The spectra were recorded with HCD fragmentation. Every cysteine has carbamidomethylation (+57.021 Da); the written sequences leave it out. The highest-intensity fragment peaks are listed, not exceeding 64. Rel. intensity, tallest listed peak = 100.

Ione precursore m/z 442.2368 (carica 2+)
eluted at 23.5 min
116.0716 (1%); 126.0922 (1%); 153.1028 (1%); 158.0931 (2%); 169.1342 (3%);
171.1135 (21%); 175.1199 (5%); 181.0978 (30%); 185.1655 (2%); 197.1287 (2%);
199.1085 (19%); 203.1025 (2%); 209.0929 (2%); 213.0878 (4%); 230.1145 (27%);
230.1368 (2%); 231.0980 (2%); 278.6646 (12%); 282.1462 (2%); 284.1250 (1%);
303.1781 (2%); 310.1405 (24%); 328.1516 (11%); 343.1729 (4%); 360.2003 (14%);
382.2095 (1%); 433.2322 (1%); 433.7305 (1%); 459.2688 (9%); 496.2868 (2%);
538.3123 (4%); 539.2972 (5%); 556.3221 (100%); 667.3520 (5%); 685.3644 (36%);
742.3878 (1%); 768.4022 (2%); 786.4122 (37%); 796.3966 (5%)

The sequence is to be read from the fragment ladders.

The 2+ precursor ion, m/z 442.2368, has neutral mass 882.459 Da.

Beginning at water plus a proton (19.018), read the y ions from the C-terminus:
y1 175.1199: +156.1021 = R
y 303.1781: +128.0582 = a gap (could be Q, or A + G, in either order)
y 360.2003: +57.0222 = G
y 459.2688: +99.0685 = V
y 556.3221: +97.0533 = P
y 685.3644: +129.0423 = E
y 786.4122: +101.0478 = T
Subtract the last y ion from the whole peptide (MH+): 97.05 = P

b ladder from the N-terminus, baseline proton = 1.007:
b2 199.1085: +198.1012 = a gap (could be P + T, in either order)
b3 328.1516: +129.0431 = E

The steps fix PTEPVG<gap 128.0582>R, where a mass stands for residues that they leave open.

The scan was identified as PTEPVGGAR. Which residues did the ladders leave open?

- GA: calculated 128.059, observed 128.0582
Calculated mass 882.456 Da; observed 882.459 Da.

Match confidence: secure, 99%
Assignments: 175.1199 (y1), 303.1781 (y3), 360.2003 (y4), 459.2688 (y5), 230.1368 (y5(2+)), 556.3221 (y6), 278.6646 (y6(2+)), 685.3644 (y7), 786.4122 (y8), 199.1085 (b2), 328.1516 (b3), 158.0931 (y1-17), 343.1729 (y4-17), 539.2972 (y6-17), 667.3520 (y7-18), 768.4022 (y8-18), 181.0978 (b2-18), 310.1405 (b3-18), 171.1135 (a2), 433.2322 (precursor-18(2+)), 169.1342 (PV-28 internal), 197.1287 (PV internal), 203.1025 (TE-28 internal), 213.0878 (TE-18 internal), 231.0980 (TE internal), 382.2095 (PVGGA internal), 433.7305 (precursor-18(2+)+i)